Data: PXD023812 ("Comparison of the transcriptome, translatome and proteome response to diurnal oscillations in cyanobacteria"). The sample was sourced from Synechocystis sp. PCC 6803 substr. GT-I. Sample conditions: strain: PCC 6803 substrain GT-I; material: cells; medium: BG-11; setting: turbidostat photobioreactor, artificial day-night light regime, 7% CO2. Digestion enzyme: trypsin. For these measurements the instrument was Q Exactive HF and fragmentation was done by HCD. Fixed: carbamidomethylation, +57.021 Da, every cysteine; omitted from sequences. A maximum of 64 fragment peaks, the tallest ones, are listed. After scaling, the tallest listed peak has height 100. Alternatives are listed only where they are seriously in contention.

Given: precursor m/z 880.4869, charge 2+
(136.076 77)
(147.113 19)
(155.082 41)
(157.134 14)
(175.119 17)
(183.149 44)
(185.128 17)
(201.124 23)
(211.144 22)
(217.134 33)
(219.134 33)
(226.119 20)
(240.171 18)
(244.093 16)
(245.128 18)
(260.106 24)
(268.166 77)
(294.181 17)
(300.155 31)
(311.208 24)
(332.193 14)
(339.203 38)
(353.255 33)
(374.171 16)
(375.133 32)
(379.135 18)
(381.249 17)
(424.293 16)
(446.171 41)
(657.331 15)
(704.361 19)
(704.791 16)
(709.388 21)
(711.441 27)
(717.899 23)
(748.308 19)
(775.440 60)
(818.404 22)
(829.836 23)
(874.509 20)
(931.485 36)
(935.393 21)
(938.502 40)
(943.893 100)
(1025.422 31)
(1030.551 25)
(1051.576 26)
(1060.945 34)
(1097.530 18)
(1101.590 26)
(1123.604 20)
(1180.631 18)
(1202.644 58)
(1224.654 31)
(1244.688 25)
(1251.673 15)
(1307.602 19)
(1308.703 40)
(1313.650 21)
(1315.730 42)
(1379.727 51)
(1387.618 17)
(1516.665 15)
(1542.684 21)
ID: GPLIAGAEIYPIM(ox)LSAK
ID confidence: 0.99
Molecular formula: C81H134N18O23S | Intensity explained: 36% | Organism: Synechocystis sp. | Order not fixed by the main ion series: G1-P2, A5-G6, P11-A16
Peak annotations: b3 268.166, imm. Y 136.076, y7 775.440, y13 1379.727, y13-CH4SO 1315.730, b2 155.082, y8 938.502, a4 353.255, y7-CH4SO 711.441, y9 1051.576, y12-CH4SO 1244.688, y2-NH3 201.124, b8 709.388, y8-CH4SO 874.509, y1 147.113, a3 240.171, y10 1180.631, b4 381.249, y11 1251.673